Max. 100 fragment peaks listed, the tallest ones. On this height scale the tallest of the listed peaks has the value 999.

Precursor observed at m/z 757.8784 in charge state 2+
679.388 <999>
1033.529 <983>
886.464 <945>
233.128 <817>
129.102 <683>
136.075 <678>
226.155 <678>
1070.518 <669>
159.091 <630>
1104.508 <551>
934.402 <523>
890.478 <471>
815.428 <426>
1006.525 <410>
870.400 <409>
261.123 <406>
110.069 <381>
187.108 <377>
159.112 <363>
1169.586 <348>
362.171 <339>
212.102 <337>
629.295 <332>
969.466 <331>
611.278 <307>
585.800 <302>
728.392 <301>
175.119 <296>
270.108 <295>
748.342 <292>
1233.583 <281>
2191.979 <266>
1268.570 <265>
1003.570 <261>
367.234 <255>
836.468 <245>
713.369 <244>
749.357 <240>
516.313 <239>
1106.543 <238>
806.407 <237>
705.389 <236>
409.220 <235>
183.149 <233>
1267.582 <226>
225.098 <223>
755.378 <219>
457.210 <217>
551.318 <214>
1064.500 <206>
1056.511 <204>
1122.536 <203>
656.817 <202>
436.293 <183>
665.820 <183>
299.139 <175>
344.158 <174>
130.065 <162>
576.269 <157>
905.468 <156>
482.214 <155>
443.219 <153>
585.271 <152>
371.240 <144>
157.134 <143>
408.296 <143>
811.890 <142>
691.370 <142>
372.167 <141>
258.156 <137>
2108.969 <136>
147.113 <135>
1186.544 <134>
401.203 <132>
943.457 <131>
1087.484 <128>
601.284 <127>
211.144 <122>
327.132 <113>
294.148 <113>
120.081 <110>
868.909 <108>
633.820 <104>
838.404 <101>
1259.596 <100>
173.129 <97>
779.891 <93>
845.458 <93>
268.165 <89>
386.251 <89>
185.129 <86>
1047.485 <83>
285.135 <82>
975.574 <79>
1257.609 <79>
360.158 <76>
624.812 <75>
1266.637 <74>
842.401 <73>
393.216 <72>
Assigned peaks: 147.113 (y1 +K) | 294.148 (y2 +M[Oxidation]) | 457.210 (y3 +Y) | 585.271 (y4 +Q) | 755.378 (y6 +AV) | 870.400 (y7 +D) | 969.466 (y8 +V) | 1070.518 (y9 +T) | 1233.583 (y10 +Y) | 665.820 (y11 2+ +P) | 185.129 (b2 +LA) | 129.102 (y1-H2O) | 393.216 (y3-CH4SO) | 806.407 (y7-CH4SO) | 905.468 (y8-CH4SO) | 1006.525 (y9-CH4SO) | 1169.586 (y10-CH4SO) | 1266.637 (y11-CH4SO) | 633.820 (y11-CH4SO 2+) | 656.817 (y11-H2O 2+) | 157.134 (a2) | 749.357 (precursor-NH3 2+) | 136.075 (imm(Y))
Best hit: LAPYTVDAVQYM[Oxidation]K [99%]
Share of listed intensity explained: 24% | Bonds covered: 10 of 12 | Observed mass: 1513.742 Da
Looks chimeric with: TRLPPNPNLYGLGEHSDSFR [z=3] - 175.119 (y1) | 258.156 (b2) | 371.240 (b3) | 409.220 (y3) | 611.278 (y5) | 679.388 (b6) | 748.342 (y6) | 890.478 (b8) | 934.402 (y8) | 1003.570 (b9) | 1047.485 (y9) | 1104.508 (y10)

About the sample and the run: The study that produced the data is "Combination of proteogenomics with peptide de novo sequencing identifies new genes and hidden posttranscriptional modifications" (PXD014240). The sample originates from Sordaria macrospora. Conditions of this sample: strain: R19027 (wild type); genotype: wild type; genome: PRJNA391581; material: mycelium; time: 7 days; medium: BMM liquid medium; method: trypsin digestion, pH 8. Protein digestion was performed with trypsin.